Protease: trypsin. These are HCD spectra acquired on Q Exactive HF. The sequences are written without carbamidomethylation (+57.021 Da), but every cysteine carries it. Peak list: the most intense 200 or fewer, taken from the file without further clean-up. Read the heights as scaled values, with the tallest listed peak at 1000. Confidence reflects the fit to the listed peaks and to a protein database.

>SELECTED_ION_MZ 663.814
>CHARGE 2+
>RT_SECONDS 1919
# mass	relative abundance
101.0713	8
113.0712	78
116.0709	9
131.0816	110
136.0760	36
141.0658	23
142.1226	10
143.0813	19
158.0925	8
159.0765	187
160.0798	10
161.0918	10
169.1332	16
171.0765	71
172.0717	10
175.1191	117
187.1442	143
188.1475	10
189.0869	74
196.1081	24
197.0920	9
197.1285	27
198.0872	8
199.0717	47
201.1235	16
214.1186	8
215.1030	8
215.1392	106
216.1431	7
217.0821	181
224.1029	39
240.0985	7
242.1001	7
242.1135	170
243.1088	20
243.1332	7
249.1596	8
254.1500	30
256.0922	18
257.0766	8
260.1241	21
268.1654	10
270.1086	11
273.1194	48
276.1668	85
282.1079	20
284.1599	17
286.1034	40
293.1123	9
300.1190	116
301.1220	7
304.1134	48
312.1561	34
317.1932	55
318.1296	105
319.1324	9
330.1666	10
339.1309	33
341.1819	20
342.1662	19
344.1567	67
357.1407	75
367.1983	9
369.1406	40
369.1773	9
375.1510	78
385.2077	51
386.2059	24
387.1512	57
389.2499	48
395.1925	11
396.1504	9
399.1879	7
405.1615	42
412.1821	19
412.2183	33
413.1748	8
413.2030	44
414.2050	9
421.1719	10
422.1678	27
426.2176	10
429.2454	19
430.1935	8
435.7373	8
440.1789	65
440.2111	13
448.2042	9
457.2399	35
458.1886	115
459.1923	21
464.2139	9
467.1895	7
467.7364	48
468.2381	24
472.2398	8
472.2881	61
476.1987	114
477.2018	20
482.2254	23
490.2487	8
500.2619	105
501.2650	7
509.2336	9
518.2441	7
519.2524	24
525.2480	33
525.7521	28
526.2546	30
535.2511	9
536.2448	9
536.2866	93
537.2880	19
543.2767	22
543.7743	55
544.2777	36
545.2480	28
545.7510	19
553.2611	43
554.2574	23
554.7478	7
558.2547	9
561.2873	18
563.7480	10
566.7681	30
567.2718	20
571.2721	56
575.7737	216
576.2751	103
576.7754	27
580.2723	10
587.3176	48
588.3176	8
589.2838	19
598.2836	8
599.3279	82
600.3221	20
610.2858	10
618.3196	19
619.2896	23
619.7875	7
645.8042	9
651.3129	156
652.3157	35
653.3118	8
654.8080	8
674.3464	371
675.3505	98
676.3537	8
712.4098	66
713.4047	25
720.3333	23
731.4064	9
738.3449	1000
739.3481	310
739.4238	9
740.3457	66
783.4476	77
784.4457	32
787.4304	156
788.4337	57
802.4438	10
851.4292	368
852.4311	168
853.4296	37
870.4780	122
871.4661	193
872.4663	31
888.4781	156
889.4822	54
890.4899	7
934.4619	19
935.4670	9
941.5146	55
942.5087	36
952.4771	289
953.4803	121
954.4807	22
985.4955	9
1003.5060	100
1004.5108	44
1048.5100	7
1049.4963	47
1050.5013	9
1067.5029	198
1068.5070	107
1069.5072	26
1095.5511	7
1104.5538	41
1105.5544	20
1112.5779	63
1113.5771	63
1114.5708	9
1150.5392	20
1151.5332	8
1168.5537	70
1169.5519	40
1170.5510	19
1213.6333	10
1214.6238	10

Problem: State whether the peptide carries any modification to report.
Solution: Yes (oxidation on M9).

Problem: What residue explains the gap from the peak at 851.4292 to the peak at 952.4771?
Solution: The gap comes to 101.0479. The residue that fits is threonine (T), residue mass 101.0477.

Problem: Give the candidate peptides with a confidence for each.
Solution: ASTDTISDM(ox)LTR
Confidence: very high, 99%

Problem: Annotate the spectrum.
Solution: 738.3449 = y6; 674.3464 = y6-CH4SO; 851.4292 = y7; 739.3481 = y6 isotope; 952.4771 = y8; 575.7737 = y10-H2O++; 1067.5029 = y9; 159.0765 = b2; 217.0821 = TD internal; 242.1135 = b3-H2O; 852.4311 = y7 isotope; 651.3129 = y5; 888.4781 = y8-CH4SO; 787.4304 = y7-CH4SO; 187.1442 = TI-CO internal; 953.4803 = y8 isotope; 175.1191 = y1; 300.1190 = TDT-H2O internal; 458.1886 = b5-H2O; 476.1987 = b5; 131.0816 = a2; 1068.5070 = y9 isotope; 215.1392 = TI internal; 318.1296 = TDT internal; 576.2751 = y10-H2O++ isotope; 1003.5060 = y9-CH4SO; 675.3505 = y6-CH4SO isotope; 536.2866 = y4; 276.1668 = y2; 375.1510 = b4; 357.1407 = b4-H2O; 189.0869 = ST internal; 171.0765 = ST-H2O internal; 1168.5537 = y10; 740.3457 = y6 2nd isotope; 472.2881 = y4-CH4SO; 788.4337 = y7-CH4SO isotope; 571.2721 = b6-H2O; 889.4822 = y8-CH4SO isotope; 304.1134 = STD internal; 389.2499 = y3; 467.7364 = y8-H2O++; 587.3176 = y5-CH4SO; 1049.4963 = y9-H2O; 199.0717 = TD-H2O internal; 1004.5108 = y9-CH4SO isotope; 405.1615 = STDT internal; 1104.5538 = y10-CH4SO; 286.1034 = STD-H2O internal; 1169.5519 = y10 isotope; 853.4296 = y7 2nd isotope; 652.3157 = y5 isotope; 312.1561 = DTI-H2O internal; 525.2480 = y9-H2O++; 526.2546 = y9-H2O++ 2nd isotope; 525.7521 = y9-H2O++ isotope; 197.1285 = TI-H2O internal; 576.7754 = y10-H2O++ 2nd isotope; 1069.5072 = y9 2nd isotope; 468.2381 = y8-H2O++ isotope; 141.0658 = b2-H2O; 720.3333 = y6-H2O; 619.2896 = y11-H2O++; 954.4807 = y8 2nd isotope; 459.1923 = b5-H2O isotope; 260.1241 = b3; 477.2018 = DM(ox)LT internal; 1150.5392 = y10-H2O; 1105.5544 = y10-CH4SO isotope; 1170.5510 = y10 2nd isotope; 537.2880 = y4 isotope; 934.4619 = y8-H2O; 589.2838 = b6; 561.2873 = a6; 201.1235 = IS internal; 161.0918 = ST-CO internal; 188.1475 = TI-CO internal isotope; 330.1666 = DTI internal; 426.2176 = y7++; 160.0798 = b2 isotope; 448.2042 = a5; 935.4670 = y8-H2O isotope; 1050.5013 = y9-H2O isotope; 319.1324 = TDT internal isotope; 588.3176 = y5-CH4SO isotope; 654.8080 = precursor-H2O++; 1151.5332 = y10-H2O isotope; 676.3537 = y6-CH4SO 2nd isotope; 158.0925 = y1-NH3; 216.1431 = TI internal isotope; 619.7875 = y11-H2O++ isotope; 301.1220 = TDT-H2O internal isotope; 890.4899 = y8-CH4SO 2nd isotope

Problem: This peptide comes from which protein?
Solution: Small ribosomal subunit protein uS8 (rpsH, P73307), residues 2 to 13.

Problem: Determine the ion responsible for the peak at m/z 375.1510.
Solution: The peak at m/z 375.1510 is b4: the first 4 residues (ASTD), charge 1+.

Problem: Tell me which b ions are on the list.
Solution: b2, b3, b4, b5 and b6.

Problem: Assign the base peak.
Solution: m/z: 738.3449 | Ion: y6 | Description: the last 6 residues (SDMLTR), charge 1+